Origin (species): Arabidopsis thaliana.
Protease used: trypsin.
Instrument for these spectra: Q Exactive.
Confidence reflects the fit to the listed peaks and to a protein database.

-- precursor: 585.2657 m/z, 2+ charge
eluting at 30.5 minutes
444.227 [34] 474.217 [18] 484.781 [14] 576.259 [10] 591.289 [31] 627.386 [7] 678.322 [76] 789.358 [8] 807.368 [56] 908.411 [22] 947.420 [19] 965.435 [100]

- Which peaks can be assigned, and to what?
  [(444.227, "y4"), (591.289, "y5 +F"), (678.322, "y6 +S"), (807.368, "y7 +E"), (908.411, "y8 +T"), (965.435, "y9 +G"), (789.358, "y7-H2O"), (947.420, "y9-H2O"), (474.217, "y9-H2O++"), (576.259, "parent-H2O++")]

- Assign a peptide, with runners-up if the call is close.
  #1 GFGTESFGPDR 99%

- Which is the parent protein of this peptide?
  Pyruvate dehydrogenase E1 component subunit alpha-1, mitochondrial (E1 ALPHA, P52901), residues 371 to 381 (other genes whose proteins hold it: 1).